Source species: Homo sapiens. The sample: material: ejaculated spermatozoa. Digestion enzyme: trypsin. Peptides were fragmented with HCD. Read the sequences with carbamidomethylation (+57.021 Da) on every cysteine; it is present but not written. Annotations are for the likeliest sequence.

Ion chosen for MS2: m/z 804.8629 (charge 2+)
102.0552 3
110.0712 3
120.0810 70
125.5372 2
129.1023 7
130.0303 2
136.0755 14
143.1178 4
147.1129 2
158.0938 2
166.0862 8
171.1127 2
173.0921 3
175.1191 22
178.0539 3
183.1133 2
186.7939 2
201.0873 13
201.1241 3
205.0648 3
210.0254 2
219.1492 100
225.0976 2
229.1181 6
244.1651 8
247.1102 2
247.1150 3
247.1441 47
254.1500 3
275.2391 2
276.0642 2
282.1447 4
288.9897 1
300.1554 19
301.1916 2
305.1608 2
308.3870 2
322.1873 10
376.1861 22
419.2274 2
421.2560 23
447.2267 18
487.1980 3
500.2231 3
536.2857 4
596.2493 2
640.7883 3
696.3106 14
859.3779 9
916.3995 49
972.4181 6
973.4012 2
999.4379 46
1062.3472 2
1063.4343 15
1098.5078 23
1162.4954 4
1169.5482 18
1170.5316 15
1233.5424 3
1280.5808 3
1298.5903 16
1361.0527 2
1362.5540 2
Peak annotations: immonium E = 102.06 | immonium F = 120.08 | immonium Y = 136.08 | int(AV-CO) = 143.12 | y1-NH3 = 158.09 | int(AV) = 171.11 | int(EA-CO) = 173.09 | y1 = 175.12 | int(EA) = 201.09 | int(VE-CO) = 201.12 | int(M[+15.9949]G) = 205.06 | a2 = 219.15 | int(VE) = 229.12 | int(VM[+15.9949]) = 247.11 | b2 = 247.14 | int(CD) = 276.06 | int(VEA-H2O) = 282.14 | int(VEA) = 300.16 | y2-NH3 = 305.16 | y2 = 322.19 | b3 = 376.19 | a4 = 419.23 | y3 = 421.26 | b4 = 447.23 | y4 = 536.29 | y5 = 696.31 | y6 = 859.38 | y7 = 916.40 | y8-CH4SO = 999.44 | y8 = 1063.43 | y9-CH4SO = 1098.51 | y9 = 1162.50 | y10-CH4SO = 1169.55 | y10 = 1233.54 | y11-CH4SO = 1298.59
Potential peptides:
1. FVEAVM[+15.9949]GYCDVFR | 99%
Modified residues: oxidation on M6 | Formula: C72H105N17O21S2 | Monoisotopic mass: 1607.7112 Da | Precursor mass error: +0.0 ppm | Intensity explained: 86% | Protein: Dynein axonemal heavy chain 10 (DNAH10, Q8IVF4) | Position in protein: 3240-3252 | Organism: Homo sapiens | Order taken from the database: F1-V2